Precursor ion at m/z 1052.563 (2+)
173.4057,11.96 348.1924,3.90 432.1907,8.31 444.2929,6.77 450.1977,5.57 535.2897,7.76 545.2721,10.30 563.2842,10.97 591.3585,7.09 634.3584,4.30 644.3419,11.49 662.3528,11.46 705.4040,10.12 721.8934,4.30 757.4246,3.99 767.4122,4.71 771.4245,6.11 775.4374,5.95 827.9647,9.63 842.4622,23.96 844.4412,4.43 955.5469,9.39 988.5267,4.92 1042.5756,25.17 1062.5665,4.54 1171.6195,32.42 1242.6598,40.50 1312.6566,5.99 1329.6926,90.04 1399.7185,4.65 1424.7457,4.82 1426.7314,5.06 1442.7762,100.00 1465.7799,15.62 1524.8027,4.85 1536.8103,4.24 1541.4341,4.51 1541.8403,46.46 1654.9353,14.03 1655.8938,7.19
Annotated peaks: y4+ at 444.2929, y5+ at 591.3585, y6+ at 705.4040, y7+ at 842.4622, y8+ at 955.5469, y9+ at 1042.5756, y10+ at 1171.6195, y11+ at 1242.6598, y12+ at 1329.6926, y13+ at 1442.7762, y13++ at 721.8934, y14+ at 1541.8403, y14++ at 771.4245, y15+ at 1654.9353, y15++ at 827.9647, y18++ at 988.5267, b5+ at 450.1977, b6+ at 563.2842, b7+ at 662.3528, b8+ at 775.4374, b14+ at 1399.7185, y12-NH3+ at 1312.6566, y14-NH3+ at 1524.8027, b5-H2O+ at 432.1907, b6-H2O+ at 545.2721, b7-H2O+ at 644.3419, b8-H2O+ at 757.4246, a6+ at 535.2897, a7+ at 634.3584, int SFL at 348.1924
Assignment: AGSSFLVLSAESLHNFGVLR
Probability correct: 99%
Modifications: none
Matched intensity: 89%
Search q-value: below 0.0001
Protein: Ycf48-like protein (FEAC_23920, A0A0D8FUA9)
Position in protein: 388-407
Protein's organism: Ferrimicrobium acidiphilum
Neutral mass: 2103.111 Da

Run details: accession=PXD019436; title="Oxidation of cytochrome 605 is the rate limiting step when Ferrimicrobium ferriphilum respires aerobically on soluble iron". The sample was sourced from Ferrimicrobium acidiphilum DSM 19497. The sample: strain: DSM 19497; material: cells. Peptides were produced with trypsin as the protease. MS instrument: Orbitrap Fusion | fragmentation: HCD.